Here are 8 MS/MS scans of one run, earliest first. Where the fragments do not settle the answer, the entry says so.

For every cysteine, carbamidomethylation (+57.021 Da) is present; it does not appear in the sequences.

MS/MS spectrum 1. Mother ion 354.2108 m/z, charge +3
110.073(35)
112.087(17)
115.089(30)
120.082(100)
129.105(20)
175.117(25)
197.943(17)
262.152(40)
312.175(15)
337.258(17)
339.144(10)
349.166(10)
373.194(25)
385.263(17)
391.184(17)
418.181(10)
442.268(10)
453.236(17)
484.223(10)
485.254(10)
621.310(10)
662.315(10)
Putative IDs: no confident match

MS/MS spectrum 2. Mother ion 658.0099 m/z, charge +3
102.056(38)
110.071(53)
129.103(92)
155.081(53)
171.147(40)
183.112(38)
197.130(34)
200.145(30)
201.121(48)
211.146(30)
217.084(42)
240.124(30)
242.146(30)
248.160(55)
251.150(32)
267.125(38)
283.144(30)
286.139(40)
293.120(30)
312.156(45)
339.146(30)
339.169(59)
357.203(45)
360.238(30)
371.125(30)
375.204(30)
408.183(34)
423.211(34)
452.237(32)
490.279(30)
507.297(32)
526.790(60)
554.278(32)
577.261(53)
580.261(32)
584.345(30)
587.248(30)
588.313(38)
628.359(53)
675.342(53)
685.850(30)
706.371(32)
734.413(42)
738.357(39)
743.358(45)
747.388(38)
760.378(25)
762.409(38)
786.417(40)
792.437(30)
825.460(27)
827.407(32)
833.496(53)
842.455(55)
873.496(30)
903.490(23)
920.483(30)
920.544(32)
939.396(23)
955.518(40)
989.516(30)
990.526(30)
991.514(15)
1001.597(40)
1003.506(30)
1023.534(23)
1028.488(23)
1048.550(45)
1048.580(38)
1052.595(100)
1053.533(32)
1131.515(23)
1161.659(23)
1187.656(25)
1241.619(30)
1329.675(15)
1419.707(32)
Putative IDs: unknown

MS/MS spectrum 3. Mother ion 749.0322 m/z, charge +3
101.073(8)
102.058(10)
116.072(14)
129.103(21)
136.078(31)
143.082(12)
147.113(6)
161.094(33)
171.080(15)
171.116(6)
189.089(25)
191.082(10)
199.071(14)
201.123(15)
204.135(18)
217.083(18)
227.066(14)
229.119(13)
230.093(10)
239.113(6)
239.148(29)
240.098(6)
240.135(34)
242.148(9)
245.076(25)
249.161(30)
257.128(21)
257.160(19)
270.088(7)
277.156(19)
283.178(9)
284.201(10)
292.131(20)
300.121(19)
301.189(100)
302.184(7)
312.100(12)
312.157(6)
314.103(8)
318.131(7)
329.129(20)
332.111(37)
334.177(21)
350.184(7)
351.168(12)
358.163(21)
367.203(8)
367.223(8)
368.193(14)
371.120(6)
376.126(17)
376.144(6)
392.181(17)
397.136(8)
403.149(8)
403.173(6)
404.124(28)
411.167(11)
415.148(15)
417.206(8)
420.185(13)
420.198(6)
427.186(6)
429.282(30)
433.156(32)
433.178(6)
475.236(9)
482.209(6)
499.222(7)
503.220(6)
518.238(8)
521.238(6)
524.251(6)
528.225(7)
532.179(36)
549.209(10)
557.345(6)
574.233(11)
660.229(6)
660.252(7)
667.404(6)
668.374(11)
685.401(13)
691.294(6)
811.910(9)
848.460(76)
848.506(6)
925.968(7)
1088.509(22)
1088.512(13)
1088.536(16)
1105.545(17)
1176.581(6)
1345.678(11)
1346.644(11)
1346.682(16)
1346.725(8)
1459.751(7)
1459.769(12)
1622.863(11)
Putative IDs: none found

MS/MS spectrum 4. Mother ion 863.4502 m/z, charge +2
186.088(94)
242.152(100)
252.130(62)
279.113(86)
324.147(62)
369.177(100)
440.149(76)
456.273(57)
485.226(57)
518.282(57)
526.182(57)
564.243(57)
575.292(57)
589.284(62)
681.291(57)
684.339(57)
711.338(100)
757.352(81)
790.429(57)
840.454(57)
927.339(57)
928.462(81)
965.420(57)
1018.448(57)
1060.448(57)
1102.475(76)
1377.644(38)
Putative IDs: no confident match

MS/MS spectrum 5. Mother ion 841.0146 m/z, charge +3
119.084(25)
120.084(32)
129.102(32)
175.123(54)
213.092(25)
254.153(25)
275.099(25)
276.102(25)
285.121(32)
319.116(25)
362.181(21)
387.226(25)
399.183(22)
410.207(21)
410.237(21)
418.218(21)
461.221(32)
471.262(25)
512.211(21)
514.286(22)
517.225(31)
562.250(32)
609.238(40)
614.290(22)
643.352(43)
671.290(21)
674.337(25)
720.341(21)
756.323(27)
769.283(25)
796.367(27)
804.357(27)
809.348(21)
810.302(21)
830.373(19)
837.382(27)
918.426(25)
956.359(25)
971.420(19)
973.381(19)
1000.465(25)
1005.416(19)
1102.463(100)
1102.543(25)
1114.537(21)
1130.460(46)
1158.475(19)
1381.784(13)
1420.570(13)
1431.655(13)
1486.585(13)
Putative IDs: unassigned

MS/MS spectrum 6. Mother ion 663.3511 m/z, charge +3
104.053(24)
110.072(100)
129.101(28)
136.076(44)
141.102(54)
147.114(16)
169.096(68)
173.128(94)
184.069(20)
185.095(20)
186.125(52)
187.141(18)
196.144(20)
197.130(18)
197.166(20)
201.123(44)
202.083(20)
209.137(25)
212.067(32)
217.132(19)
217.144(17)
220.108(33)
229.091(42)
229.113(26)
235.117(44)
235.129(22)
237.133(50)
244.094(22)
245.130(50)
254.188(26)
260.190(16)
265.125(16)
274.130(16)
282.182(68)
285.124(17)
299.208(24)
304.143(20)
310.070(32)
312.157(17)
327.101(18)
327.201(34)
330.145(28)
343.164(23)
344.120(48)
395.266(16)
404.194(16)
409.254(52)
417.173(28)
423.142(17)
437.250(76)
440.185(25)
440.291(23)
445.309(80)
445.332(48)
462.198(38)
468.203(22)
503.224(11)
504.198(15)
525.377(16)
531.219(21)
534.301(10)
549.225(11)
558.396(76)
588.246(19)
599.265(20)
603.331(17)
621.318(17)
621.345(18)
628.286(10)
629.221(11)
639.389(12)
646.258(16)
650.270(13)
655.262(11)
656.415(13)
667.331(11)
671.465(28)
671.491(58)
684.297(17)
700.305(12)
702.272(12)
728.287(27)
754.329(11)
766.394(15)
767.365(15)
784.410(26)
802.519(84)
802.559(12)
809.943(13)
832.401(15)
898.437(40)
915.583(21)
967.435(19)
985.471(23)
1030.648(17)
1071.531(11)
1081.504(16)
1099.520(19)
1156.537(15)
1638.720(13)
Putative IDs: not identified

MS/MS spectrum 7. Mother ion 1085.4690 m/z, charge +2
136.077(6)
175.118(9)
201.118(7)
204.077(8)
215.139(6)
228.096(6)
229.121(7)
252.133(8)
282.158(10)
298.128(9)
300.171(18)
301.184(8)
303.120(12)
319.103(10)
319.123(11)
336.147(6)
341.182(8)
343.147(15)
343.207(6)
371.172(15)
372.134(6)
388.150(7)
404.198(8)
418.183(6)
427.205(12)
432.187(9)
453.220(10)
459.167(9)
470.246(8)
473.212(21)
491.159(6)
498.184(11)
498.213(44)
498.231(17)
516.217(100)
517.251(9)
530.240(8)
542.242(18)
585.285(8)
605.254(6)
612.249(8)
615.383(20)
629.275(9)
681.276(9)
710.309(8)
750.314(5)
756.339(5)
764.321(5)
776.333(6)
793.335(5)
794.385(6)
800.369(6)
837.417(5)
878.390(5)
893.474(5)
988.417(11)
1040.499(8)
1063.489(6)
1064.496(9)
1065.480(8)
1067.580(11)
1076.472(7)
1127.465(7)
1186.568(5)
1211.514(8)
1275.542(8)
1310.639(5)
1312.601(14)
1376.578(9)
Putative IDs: no peptide assigned

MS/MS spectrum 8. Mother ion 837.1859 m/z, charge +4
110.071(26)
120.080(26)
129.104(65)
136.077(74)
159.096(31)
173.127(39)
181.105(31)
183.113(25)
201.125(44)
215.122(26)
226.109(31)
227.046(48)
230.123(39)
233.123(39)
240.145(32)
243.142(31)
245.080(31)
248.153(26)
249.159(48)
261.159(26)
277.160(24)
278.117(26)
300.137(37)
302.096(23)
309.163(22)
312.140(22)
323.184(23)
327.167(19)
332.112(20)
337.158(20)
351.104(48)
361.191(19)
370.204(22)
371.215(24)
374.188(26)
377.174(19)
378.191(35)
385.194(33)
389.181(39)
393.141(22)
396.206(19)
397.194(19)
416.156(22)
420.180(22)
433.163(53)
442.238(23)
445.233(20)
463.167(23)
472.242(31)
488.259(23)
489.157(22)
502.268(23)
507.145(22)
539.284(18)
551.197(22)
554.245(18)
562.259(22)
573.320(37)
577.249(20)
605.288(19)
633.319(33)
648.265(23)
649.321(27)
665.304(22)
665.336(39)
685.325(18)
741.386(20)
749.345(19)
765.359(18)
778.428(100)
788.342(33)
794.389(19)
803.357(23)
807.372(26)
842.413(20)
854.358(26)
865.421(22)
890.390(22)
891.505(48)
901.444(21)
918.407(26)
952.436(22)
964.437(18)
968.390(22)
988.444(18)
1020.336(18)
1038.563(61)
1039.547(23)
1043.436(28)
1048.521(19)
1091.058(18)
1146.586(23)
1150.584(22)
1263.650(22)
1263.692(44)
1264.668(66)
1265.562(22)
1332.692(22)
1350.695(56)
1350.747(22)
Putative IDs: unassigned

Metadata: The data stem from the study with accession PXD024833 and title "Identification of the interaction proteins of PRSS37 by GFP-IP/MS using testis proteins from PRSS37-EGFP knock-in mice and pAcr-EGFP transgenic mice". In terms of species, the sample is from Mus musculus. Recorded for this sample: material: testis; genotype: pAcr-EGFP transgenic; extract: anti-GFP immunoprecipitation. The sample was digested using trypsin. Acquisition instrument: TripleTOF 5600.